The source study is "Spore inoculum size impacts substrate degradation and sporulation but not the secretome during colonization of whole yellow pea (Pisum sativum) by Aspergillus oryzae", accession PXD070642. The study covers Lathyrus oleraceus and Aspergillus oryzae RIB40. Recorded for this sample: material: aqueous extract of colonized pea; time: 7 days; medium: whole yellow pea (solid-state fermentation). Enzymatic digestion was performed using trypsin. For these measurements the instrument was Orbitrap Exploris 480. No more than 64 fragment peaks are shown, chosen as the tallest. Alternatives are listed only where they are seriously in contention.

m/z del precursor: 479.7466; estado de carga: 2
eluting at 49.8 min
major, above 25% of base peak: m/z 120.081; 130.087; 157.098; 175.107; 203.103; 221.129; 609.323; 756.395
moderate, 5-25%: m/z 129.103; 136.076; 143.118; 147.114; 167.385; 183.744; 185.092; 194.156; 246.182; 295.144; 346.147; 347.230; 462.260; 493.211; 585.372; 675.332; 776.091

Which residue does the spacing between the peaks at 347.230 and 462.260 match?
The two peaks differ by 115.030; this matches aspartate (D), residue mass 115.027.

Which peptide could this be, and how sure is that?
TTFFDTVK (prob. 0.99)

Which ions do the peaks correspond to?
130.09	y1-17
175.11	a2
120.08	F immonium
756.40	y6
609.32	y5
203.10	b2
147.11	y1
347.23	y3
462.26	y4
246.18	y2
295.14	int FF
185.09	b2-18
129.10	y1-18